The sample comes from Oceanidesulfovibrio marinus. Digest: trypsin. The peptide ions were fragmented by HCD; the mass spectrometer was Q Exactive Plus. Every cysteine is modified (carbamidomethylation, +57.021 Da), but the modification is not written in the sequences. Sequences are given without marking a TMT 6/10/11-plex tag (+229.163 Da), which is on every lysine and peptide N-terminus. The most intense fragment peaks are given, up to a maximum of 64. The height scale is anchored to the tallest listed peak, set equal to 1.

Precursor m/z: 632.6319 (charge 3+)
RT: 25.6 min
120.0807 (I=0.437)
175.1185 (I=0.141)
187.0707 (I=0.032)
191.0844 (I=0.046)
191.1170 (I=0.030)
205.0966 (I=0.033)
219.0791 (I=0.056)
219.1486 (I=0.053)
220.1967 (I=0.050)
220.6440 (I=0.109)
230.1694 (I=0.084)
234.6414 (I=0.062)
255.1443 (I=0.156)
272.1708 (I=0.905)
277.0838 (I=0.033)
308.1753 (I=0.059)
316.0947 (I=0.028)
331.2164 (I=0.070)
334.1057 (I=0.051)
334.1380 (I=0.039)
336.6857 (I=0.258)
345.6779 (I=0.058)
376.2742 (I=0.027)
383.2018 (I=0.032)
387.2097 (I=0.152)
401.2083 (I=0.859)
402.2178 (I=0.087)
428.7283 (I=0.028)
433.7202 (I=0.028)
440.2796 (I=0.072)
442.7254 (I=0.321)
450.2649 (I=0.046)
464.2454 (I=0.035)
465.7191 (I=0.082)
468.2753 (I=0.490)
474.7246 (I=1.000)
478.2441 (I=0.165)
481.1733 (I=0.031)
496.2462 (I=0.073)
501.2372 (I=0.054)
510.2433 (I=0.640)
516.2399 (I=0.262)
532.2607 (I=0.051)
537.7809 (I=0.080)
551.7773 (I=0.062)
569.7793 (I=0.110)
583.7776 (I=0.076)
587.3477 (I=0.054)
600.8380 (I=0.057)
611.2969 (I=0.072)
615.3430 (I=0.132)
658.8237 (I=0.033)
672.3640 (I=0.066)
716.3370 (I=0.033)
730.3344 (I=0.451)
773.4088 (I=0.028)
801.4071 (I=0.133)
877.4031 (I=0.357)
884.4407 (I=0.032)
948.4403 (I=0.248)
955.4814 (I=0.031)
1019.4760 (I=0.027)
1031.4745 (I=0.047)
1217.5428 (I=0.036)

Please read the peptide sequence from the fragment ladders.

Precursor record: m/z 632.6319 | charge 3+ | neutral mass 1894.874 Da.

y series from the C-terminal end, starting value H2O + H+ (19.018):
y1 175.1185: +156.1007 = R
y2 272.1708: +97.0523 = P
y4 516.2399: +244.0691 = a gap that could be D + E, or M(+15.99) + P
y6 730.3344: +214.0945 = a gap that could be D + V
y7 877.4031: +147.0687 = F
Beyond the last y ion, up to the whole peptide (MH+): 1018.48 = a gap that this step does not resolve

Starting from a proton (1.007), the b series reads from the N-terminus:
b1 331.2164: +330.2091 = T with the terminal +229.16
b2 468.2753: +137.0589 = H
b3 615.3430: +147.0677 = F
b4 672.3640: +57.0210 = G
b5 801.4071: +129.0431 = E
b6 948.4403: +147.0332 = M(+15.99)
b7 1019.4760: +71.0357 = A

Sequence with mass gaps: THFGEM(ox)AF{214.0945}{244.0691}PR.

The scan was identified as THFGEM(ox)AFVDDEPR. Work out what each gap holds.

Gap 214.0945 -> VD (214.095)
Gap 244.0691 -> DE (244.070)
Peptide mass: 1894.872 Da (calculated).

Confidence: almost certain, 99%
Peak annotations:
175.1185	y1
272.1708	y2
516.2399	y4
730.3344	y6
877.4031	y7
331.2164	b1
468.2753	b2
234.6414	b2^2+
615.3430	b3
308.1753	b3^2+
672.3640	b4
336.6857	b4^2+
801.4071	b5
948.4403	b6
474.7246	b6^2+
1019.4760	b7
510.2433	b7^2+
583.7776	b8^2+
255.1443	y2-NH3
383.2018	y3-H2O
1031.4745	y9-CH4SO
1217.5428	y11-CH4SO
450.2649	b2-H2O
884.4407	b6-CH4SO
465.7191	b6-H2O^2+
955.4814	b7-CH4SO
501.2372	b7-H2O^2+
440.2796	a2
587.3477	a3
773.4088	a5
611.2969	prec-CH4SO^3+
187.0707	internal GE
191.0844	internal M(ox)A-CO
205.0966	internal FG
219.0791	internal M(ox)A
277.0838	internal EM(ox)
316.0947	internal GEM(ox)-H2O
334.1057	internal GEM(ox)
334.1380	internal FGE
481.1733	internal FGEM(ox)
120.0807	immonium F
230.1694	intact tag